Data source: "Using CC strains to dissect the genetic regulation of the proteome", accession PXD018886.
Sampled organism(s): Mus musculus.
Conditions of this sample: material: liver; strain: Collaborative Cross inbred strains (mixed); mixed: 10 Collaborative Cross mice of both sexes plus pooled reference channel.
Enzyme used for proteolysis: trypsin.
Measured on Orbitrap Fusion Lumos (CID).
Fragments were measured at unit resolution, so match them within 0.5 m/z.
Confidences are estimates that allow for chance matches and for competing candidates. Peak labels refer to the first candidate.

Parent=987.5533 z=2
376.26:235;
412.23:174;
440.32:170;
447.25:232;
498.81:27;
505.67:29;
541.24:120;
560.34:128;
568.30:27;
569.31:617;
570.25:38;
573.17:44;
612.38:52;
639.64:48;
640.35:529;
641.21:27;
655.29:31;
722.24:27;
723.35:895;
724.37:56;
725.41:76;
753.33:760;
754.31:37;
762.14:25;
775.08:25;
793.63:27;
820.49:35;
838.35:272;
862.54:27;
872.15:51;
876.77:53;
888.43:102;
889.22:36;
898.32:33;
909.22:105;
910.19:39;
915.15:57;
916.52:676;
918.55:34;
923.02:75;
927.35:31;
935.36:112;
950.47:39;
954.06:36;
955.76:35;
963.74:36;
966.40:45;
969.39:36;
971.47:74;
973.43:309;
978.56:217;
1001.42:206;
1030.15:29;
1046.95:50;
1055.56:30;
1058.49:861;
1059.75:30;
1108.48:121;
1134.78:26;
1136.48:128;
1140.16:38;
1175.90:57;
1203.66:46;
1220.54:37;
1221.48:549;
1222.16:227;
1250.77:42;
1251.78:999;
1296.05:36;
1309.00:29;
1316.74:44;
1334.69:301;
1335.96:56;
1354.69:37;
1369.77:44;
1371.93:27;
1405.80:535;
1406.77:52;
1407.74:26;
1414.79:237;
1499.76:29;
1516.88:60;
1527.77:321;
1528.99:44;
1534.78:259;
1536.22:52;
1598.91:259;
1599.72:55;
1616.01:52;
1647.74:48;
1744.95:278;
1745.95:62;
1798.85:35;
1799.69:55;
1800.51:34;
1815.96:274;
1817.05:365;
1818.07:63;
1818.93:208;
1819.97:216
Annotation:
* 376.26 = y1 +K(+229.16)
* 447.25 = y2 +A
* 560.34 = y3 +L
* 723.35 = y4 +Y
* 838.35 = y5 +D
* 1001.42 = y6 +Y
* 1058.49 = y7 +G
* 1221.48 = y8 +Y
* 1334.69 = y9 +L
* 1405.80 = y10 +A
* 1534.78 = y11 +E
* 1647.74 = y12 +L
* 440.32 = b2 +(+229.16)-PL
* 569.31 = b3 +E
* 640.35 = b4 +A
* 753.33 = b5 +L
* 916.52 = b6 +Y
* 973.43 = b7 +G
* 1136.48 = b8 +Y
* 1251.78 = b9 +D
* 1414.79 = b10 +Y
* 1527.77 = b11 +L
* 1598.91 = b12 +A
* 820.49 = y5-H2O
* 1203.66 = y8-H2O
* 1316.74 = y9-H2O
* 1516.88 = y11-H2O
* 412.23 = a2
* 541.24 = a3
* 612.38 = a4
* 725.41 = a5
* 888.43 = a6
* 1499.76 = a11
* 978.56 = precursor-H2O^2+
* 570.25 = b3 M+1
* 641.21 = b4 M+1
* 724.37 = y4 M+1
* 754.31 = b5 M+1
* 1406.77 = y10 M+1
* 1599.72 = b12 M+1
Best hit: (+229.16)-PLEALYGYDYLAK(+229.16)
Confidence in the match: near certain, 99%
Elemental formula: C89[13C]8H146N16[15N]2O25
Calculated mass: 1973.0916 Da
Precursor error: +0.2 ppm
Bonds covered: 12 of 12
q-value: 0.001
Source protein: Serine hydrolase BPHL (Bphl, Q8R164)
Location: 192-204
Order not shown by the fragments: none